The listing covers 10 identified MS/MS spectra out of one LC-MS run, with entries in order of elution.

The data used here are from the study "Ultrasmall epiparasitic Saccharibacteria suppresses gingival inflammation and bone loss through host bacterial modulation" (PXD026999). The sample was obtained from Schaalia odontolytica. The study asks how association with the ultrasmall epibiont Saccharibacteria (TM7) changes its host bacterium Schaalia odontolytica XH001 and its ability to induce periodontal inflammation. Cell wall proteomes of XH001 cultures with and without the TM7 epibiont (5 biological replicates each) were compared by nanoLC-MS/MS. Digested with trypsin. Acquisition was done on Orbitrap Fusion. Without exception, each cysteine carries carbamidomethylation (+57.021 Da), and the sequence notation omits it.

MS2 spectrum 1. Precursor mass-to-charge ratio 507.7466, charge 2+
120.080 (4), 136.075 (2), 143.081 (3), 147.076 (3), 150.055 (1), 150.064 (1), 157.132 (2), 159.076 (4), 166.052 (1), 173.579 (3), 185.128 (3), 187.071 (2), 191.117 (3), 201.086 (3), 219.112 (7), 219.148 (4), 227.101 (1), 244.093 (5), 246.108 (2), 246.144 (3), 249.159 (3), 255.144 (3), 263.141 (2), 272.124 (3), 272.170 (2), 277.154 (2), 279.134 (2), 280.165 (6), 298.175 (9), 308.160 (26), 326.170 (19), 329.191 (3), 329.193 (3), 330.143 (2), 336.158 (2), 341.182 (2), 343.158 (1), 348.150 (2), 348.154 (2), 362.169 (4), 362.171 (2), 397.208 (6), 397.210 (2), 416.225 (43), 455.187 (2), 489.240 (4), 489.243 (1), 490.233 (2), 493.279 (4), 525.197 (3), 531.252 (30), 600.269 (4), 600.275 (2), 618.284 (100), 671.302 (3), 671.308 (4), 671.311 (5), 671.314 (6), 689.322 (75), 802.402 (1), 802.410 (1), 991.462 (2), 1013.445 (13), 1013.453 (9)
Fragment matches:
y2 +PR	272.17
y3 +G	329.19
y4 +S	416.23
y5 +D	531.25
y6 +S	618.28
y7 +A	689.32
y8 +I	802.40
b3 +[-17.0265]-QTI	326.17
b4 +A	397.21
y2-NH3	255.14
y6-H2O	600.28
y7-H2O	671.31
y7-H2O++	336.16
b3-H2O	308.16
a3	298.18
internal-IA-CO	157.13
internal-AS	159.08
internal-IA	185.13
Shortlist:
1) [-17.0265]-QTIASDSGPR (almost certain, 99%)
Residues whose order the peaks leave open: Q1-T2, P9-R10

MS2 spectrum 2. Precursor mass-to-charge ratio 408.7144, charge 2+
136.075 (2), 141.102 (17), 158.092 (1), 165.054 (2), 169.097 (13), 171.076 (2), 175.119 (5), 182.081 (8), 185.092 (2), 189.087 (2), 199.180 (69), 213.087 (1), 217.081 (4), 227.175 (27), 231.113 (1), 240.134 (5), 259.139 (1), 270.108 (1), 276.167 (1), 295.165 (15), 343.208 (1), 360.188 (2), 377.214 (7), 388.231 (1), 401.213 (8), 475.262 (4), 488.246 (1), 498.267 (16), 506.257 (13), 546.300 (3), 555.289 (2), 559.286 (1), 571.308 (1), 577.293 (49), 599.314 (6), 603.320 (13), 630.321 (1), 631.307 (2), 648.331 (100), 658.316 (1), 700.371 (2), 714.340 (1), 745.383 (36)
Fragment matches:
y1 +R	175.12
y2 +T	276.17
y3 +T	377.21
y4 +E	506.26
y5 +A	577.29
y6 +A	648.33
y7 +P	745.38
b2 +AP	169.10
b3 +A	240.13
y1-NH3	158.09
y2-NH3	259.14
y3-NH3	360.19
y4-H2O	488.25
y5-H2O	559.29
y6-H2O	630.32
y6-NH3	631.31
a2	141.10
Shortlist:
1) APAAETTR (almost certain, 99%)
Residues whose order the peaks leave open: none

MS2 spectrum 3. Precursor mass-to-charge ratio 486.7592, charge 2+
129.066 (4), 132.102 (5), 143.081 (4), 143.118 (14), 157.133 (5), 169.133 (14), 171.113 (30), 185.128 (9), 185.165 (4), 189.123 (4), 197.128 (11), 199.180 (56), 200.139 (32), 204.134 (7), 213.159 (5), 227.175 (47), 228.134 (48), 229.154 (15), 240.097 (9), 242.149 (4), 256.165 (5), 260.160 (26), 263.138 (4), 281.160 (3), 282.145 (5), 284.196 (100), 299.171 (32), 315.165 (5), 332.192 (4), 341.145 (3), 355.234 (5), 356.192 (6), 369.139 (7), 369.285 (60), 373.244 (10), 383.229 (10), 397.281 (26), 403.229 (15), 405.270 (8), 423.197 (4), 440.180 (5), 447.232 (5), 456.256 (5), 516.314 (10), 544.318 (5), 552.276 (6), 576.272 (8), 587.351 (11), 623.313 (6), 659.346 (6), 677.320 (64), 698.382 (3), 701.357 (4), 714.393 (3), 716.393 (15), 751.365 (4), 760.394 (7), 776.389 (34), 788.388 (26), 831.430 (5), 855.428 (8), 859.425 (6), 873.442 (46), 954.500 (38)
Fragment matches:
y2 +GK	204.13
y3 +Q	332.19
y4 +A	403.23
y5 +L	516.31
y6 +A	587.35
y7 +E	716.39
y3-NH3	315.17
y7-H2O	698.38
b2-NH3	240.10
b3-NH3	369.14
b4-NH3	440.18
b5-H2O	552.28
b6-H2O	623.31
Shortlist:
1) QQEALAQGK (highly likely, 90%)
Residues whose order the peaks leave open: G8-K9

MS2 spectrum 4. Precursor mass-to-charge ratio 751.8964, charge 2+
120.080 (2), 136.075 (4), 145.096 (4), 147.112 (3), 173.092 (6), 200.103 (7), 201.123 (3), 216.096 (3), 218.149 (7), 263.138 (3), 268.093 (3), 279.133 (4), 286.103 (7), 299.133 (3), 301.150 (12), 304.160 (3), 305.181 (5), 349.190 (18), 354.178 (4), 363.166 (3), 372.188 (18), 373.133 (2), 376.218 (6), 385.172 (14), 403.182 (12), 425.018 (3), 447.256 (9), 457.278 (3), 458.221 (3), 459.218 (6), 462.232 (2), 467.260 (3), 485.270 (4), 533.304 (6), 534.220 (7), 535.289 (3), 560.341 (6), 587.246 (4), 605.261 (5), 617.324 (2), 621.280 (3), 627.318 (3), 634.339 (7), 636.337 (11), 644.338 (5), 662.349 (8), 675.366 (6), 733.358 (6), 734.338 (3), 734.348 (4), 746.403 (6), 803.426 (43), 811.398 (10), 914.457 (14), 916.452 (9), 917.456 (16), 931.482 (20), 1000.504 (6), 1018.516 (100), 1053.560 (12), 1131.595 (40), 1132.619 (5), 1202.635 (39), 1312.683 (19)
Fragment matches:
y1 +K	147.11
y2 +A	218.15
y3 +S	305.18
y4 +A	376.22
y5 +A	447.26
y6 +L	560.34
y7 +D	675.37
y8 +A	746.40
y9 +G	803.43
y10 +Q	931.48
y11 +S	1018.52
y12 +L	1131.60
y13 +A	1202.64
b2 +TA	173.09
b3 +Q	301.15
b4 +A	372.19
b5 +L	485.27
y2-NH3	201.12
y10-NH3	914.46
y11-H2O	1000.50
y14-H2O	1312.68
b4-H2O	354.18
b5-H2O	467.26
b9-NH3	811.40
a2	145.10
a5	457.28
internal-AQ	200.10
internal-SQ	216.10
Shortlist:
1) TAQALSQGADLAASAK (almost certain, 99%)
Residues whose order the peaks leave open: T1-A2

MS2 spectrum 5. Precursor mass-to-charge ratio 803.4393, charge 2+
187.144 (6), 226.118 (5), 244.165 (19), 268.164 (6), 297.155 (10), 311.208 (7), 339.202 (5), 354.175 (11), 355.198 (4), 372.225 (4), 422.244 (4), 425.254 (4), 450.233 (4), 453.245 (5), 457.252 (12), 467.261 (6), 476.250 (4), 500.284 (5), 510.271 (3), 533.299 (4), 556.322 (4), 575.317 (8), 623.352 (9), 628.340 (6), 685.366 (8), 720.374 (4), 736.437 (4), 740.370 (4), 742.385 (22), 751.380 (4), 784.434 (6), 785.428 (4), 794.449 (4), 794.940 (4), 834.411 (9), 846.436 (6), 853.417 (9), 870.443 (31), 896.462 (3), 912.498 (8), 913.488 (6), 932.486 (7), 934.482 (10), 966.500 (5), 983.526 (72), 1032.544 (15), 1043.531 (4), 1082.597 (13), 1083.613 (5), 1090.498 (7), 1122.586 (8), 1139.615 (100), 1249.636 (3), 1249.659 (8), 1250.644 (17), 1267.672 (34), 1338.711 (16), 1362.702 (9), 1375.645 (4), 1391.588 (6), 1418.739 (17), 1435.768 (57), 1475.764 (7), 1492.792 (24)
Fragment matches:
y2 +PK	244.17
y3 +Q	372.23
y4 +Q	500.28
y5 +Q	628.34
y6 +N	742.39
y7 +Q	870.44
y8 +L	983.53
y9 +V	1082.60
y10 +G	1139.62
y11 +Q	1267.67
y12 +A	1338.71
y13 +P	1435.77
y14 +G	1492.79
b3 +IGP	268.16
b4 +A	339.20
b5 +Q	467.26
b7 +GV	623.35
b8 +L	736.44
b13	1362.70
y3-NH3	355.20
y7-NH3	853.42
y8-NH3	966.50
y10-NH3	1122.59
y11-NH3	1250.64
y13-NH3	1418.74
y14-NH3	1475.76
b5-NH3	450.23
a4	311.21
internal-QP	226.12
internal-PAQ	297.16
internal-QQP	354.18
internal-PAQGV	453.25
Shortlist:
1) IGPAQGVLQNQQQPK (almost certain, 99%)
Residues whose order the peaks leave open: P14-K15

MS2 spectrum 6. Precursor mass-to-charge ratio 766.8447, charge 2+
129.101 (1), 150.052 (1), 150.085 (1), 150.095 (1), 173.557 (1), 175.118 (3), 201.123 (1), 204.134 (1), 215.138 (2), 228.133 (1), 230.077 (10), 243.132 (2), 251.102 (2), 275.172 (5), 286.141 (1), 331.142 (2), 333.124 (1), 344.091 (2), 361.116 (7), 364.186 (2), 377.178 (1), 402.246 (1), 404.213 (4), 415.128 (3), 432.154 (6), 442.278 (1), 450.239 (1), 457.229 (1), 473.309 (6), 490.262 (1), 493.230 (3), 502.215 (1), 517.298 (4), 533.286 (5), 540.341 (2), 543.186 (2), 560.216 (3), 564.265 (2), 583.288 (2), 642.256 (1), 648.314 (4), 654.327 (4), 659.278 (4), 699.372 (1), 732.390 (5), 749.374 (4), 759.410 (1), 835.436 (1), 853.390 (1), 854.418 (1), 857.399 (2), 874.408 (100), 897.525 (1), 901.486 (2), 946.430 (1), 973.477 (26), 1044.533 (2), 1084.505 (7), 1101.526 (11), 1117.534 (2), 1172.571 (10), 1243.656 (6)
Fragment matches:
y1 +R	175.12
y3 +VQ	402.25
y4 +M	533.29
y5 +D	648.31
y7 +PE	874.41
y8 +V	973.48
y9 +Q	1101.53
y10 +A	1172.57
b2 +DN	230.08
b3 +M	361.12
b4 +A	432.15
b5 +Q	560.22
b6 +V	659.28
y9-NH3	1084.51
b3-NH3	344.09
b4-NH3	415.13
b5-NH3	543.19
b6-NH3	642.26
a3	333.12
internal-QV	228.13
internal-MAQ	331.14
Shortlist:
1) DNMAQVPEDMVQR (almost certain, 99%)
Residues whose order the peaks leave open: D1-N2, P7-E8, V11-Q12

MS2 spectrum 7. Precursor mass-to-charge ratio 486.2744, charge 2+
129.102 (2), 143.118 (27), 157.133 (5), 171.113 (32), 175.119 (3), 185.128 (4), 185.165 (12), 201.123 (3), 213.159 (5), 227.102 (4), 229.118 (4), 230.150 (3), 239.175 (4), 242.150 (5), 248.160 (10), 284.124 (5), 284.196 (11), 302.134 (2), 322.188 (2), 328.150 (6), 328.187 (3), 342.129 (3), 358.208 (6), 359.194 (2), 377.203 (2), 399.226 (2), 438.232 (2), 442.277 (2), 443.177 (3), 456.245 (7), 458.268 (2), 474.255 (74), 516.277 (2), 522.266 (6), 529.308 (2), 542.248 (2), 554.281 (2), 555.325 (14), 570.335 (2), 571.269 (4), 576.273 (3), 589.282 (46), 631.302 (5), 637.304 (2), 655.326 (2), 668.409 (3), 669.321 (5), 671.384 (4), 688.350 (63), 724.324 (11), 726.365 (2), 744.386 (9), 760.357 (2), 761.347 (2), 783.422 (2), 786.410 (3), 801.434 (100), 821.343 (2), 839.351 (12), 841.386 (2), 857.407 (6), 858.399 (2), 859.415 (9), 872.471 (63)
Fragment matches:
y2 +TK	248.16
y3 +E	377.20
y4 +P	474.26
y5 +D	589.28
y6 +V	688.35
y7 +L	801.43
y8 +A	872.47
b2 +VA	171.11
b3 +L	284.20
y1-H2O	129.10
y2-H2O	230.15
y3-H2O	359.19
y4-H2O	456.25
y4-NH3++	229.12
y5-H2O	571.27
y7-H2O	783.42
a2	143.12
internal-AL-CO	157.13
internal-AL	185.13
internal-LV-CO	185.17
internal-LV	213.16
internal-PE	227.10
internal-PET	328.15
internal-LVD	328.19
internal-DPE	342.13
internal-ALVD	399.23
internal-DPET	443.18
Shortlist:
1) VALVDPETK (almost certain, 99%)
Residues whose order the peaks leave open: T8-K9

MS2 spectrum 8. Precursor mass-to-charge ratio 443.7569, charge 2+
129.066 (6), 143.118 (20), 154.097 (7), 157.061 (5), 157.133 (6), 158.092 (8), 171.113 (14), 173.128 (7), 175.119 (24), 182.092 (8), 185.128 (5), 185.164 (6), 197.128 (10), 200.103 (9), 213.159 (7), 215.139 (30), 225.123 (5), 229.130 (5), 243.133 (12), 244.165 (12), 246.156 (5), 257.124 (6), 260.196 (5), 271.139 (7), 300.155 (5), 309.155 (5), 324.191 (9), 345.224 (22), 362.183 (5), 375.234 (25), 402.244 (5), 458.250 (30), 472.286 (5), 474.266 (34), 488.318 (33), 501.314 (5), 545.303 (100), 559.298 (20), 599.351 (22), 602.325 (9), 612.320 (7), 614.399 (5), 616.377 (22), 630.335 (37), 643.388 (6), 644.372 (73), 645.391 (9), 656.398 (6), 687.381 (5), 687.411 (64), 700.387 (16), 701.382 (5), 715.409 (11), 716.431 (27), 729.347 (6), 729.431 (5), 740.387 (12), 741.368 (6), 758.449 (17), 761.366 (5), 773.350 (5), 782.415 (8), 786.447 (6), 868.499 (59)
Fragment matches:
y1 +R	175.12
y3 +SL	375.23
y4 +I	488.32
y5 +Q	616.38
y6 +A	687.41
y7 +A	758.45
b2 +QA	200.10
b3 +A	271.14
y1-NH3	158.09
y5-NH3	599.35
b2-H2O	182.09
Shortlist:
1) QAAQISLR (highly likely, 90%)
Residues whose order the peaks leave open: S6-L7

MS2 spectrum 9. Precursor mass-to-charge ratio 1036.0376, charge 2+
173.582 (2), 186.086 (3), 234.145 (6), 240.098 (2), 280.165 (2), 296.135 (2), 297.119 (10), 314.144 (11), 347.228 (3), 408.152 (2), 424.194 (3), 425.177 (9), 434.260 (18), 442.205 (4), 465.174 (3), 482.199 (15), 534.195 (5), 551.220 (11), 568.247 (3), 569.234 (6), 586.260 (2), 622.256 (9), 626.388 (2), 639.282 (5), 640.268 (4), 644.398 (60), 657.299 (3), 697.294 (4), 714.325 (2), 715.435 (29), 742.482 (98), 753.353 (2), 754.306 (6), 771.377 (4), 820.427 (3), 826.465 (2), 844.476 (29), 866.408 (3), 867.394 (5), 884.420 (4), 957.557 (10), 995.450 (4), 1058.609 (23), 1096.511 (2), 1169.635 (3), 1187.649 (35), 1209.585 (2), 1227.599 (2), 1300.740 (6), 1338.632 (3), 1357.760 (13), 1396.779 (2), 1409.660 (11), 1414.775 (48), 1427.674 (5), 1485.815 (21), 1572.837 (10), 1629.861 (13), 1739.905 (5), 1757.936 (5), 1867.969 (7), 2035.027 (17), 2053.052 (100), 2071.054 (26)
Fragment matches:
y2 +SK	234.15
y3 +L	347.23
y4 +S	434.26
y6 +PI	644.40
y7 +A	715.44
y8 +E	844.48
y9 +I	957.56
y10 +T	1058.61
y11 +E	1187.65
y12 +I	1300.74
y13 +G	1357.76
y14 +G	1414.78
y15 +A	1485.82
y16 +S	1572.84
y17 +G	1629.86
y18 +Q	1757.94
b2 +QG	186.09
b3 +Q	314.14
b4 +Q	442.21
b6 +GS	586.26
b7 +A	657.30
b8 +G	714.33
b10 +GI	884.42
b13 +ETI	1227.60
b15 +EA	1427.67
y6-H2O	626.39
y8-H2O	826.47
y11-H2O	1169.64
y14-H2O	1396.78
y18-H2O	1739.91
y19-H2O	1867.97
b3-H2O	296.14
b3-NH3	297.12
b4-H2O	424.19
b4-NH3	425.18
b5-NH3	482.20
b6-H2O	568.25
b6-NH3	569.23
b7-H2O	639.28
b7-NH3	640.27
b8-NH3	697.29
b9-NH3	754.31
b10-H2O	866.41
b10-NH3	867.39
b11-H2O	995.45
b12-H2O	1096.51
b13-H2O	1209.59
b14-H2O	1338.63
b15-H2O	1409.66
prec	2071.05
Shortlist:
1) QGQQGSAGGIETIEAPISLSK (almost certain, 99%)
Residues whose order the peaks leave open: Q1-G2, P16-I17, S20-K21

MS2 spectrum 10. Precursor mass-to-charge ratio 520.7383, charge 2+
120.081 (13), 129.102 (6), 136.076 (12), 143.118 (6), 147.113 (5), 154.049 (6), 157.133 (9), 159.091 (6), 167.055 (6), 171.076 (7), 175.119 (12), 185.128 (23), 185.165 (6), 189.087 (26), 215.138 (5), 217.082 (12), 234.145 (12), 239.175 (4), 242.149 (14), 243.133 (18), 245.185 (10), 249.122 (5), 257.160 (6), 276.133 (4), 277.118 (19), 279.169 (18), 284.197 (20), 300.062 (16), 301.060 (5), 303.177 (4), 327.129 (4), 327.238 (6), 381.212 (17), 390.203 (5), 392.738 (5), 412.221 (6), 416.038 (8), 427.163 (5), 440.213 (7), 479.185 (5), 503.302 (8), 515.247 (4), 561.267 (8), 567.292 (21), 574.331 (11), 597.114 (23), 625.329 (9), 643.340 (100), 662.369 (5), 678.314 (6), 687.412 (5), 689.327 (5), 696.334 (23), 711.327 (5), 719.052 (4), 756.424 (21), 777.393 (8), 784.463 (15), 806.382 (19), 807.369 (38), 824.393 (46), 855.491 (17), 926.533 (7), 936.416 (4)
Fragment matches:
y1 +K	147.11
y2 +S	234.15
y3 +F	381.21
y4 +W	567.29
y5 +E	696.33
y6 +Q	824.39
b2 +SE	217.08
y1-H2O	129.10
y6-H2O	806.38
y6-NH3	807.37
y7-NH3	936.42
b3-H2O	327.13
a2	189.09
imm(F)	120.08
imm(W)	159.09
Shortlist:
1) SEQEWFSK (almost certain, 99%)
Residues whose order the peaks leave open: S1-E2